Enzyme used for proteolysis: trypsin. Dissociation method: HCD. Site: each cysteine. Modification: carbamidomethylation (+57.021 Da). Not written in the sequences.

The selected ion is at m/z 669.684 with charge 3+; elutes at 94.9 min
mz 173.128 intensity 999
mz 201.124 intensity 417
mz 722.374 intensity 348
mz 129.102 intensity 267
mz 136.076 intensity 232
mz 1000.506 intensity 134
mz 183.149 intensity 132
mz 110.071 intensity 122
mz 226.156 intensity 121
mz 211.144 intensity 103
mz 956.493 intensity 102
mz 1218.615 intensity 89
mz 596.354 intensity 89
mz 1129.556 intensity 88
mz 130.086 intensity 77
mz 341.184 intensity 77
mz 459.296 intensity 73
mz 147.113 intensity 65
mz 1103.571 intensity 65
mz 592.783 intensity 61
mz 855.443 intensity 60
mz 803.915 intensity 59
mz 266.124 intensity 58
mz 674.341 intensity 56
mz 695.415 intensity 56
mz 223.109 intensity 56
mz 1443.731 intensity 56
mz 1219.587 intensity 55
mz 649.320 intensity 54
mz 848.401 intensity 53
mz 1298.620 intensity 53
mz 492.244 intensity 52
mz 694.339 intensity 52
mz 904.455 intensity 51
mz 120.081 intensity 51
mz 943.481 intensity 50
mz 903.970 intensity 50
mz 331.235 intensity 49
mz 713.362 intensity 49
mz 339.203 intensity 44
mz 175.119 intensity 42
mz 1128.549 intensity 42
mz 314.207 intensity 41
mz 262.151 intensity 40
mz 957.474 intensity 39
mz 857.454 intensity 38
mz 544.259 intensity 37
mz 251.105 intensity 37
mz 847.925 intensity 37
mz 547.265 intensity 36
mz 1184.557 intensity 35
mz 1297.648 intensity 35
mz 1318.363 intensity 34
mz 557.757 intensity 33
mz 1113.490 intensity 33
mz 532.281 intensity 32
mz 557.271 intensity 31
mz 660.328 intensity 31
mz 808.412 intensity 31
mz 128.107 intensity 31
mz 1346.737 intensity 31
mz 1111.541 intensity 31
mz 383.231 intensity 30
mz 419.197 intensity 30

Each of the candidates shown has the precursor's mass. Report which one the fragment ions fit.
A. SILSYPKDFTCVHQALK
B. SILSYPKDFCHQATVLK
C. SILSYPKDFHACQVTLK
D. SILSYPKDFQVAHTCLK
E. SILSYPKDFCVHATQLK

A
Totals of matched b and y ions: 15 for A, 10 for B, 10 for C, 10 for D and 10 for E.

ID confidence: 0.99
What each peak is:
m/z 110.071: immonium H
m/z 120.081: immonium F
m/z 129.102: y1-H2O
m/z 130.086: y1-NH3
m/z 136.076: immonium Y
m/z 147.113: y1
m/z 173.128: a2
m/z 201.124: b2
m/z 223.109: int. SY-CO
m/z 226.156: int. PK
m/z 251.105: int. SY
m/z 266.124: int. HQ
m/z 314.207: b3
m/z 331.235: y3
m/z 341.184: int. PKD
m/z 383.231: b4-H2O
m/z 459.296: y4
m/z 492.244: int. KDFT
m/z 596.354: y5
m/z 695.415: y6
m/z 713.362: y12-H2O^2
m/z 722.374: y12^2
m/z 803.915: y13^2
m/z 855.443: y7
m/z 903.970: y15^2
m/z 956.493: y8
m/z 1103.571: y9
m/z 1218.615: y10
m/z 1443.731: y12